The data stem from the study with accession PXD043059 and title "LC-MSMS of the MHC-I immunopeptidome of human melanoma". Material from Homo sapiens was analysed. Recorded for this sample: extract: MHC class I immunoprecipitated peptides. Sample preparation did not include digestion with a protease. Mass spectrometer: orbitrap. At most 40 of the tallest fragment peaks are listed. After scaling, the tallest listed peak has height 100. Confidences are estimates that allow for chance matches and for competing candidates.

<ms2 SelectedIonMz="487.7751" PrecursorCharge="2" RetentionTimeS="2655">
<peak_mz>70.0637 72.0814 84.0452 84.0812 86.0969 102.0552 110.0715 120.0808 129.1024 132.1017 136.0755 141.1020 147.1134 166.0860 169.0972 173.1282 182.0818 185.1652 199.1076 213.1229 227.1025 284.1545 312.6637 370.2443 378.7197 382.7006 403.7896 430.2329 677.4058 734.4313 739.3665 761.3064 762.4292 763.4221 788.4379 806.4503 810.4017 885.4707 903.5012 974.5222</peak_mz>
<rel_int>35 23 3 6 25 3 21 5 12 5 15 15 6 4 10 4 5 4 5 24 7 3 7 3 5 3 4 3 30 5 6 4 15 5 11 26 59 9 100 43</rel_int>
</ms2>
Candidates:
* APEGKRLGF (99%)
Modified residues: none
Chemical formula: C44H71N13O12
Theoretical neutral mass: 973.5345 Da
Precursor error: +1.2 ppm
Bonds covered: 4 of 8
Protein: Formin-1 (FMN1, Q68DA7)
Protein positions: 433-441
Protein's organism: Homo sapiens
Residues the ladder does not order: G4-G8
Ion assignments:
70.06 immonium P
84.05 immonium E-H2O
84.08 immonium K-NH3
86.10 immonium L/I
102.06 immonium E
120.08 immonium F
141.10 a2
166.09 y1
169.10 b2
199.11 internal-PE-CO
227.10 internal-PE
677.41 y6
734.43 b7-H2O
788.44 y7-H2O
806.45 y7
903.50 y8